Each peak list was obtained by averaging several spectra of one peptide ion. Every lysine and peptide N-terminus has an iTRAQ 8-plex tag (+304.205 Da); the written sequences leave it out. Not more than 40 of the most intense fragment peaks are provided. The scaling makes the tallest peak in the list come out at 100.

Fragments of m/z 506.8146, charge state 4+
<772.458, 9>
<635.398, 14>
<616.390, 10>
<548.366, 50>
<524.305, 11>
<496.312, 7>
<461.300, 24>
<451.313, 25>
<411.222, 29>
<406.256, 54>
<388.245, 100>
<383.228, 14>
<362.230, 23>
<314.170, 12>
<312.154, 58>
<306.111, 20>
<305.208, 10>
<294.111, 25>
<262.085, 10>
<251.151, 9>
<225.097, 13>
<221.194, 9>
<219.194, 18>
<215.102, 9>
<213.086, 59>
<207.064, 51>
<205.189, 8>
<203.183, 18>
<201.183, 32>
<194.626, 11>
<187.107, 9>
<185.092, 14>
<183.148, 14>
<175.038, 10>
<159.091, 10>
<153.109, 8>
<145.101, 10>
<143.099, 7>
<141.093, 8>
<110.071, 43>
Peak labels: y1 +K 451.313 | y2 +P 548.366 | y3 +S 635.398 | y4 +H 772.458 | b1 +T 406.256 | b3 +PL 616.390 | int(PDV) 312.154 | int(DVV) 314.170 | int(PDVV) 411.222 | int(PDVVI) 524.305 | imm(H) 110.071 | whole tag 305.208
Matches:
* TPLPDVVIIHSPK 99%
Mods: only the fixed ones
Formula: C80[13C]14H158N22[15N]2O24
Cleavages seen: 6 of 12
Protein: Small ribosomal subunit protein uS3y (RPS3B, Q9M339)
Protein's organism: Arabidopsis thaliana
Order taken from the database: P2-L3, P4-I9

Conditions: This sample is of Arabidopsis thaliana origin. Peptide fragmentation: HCD.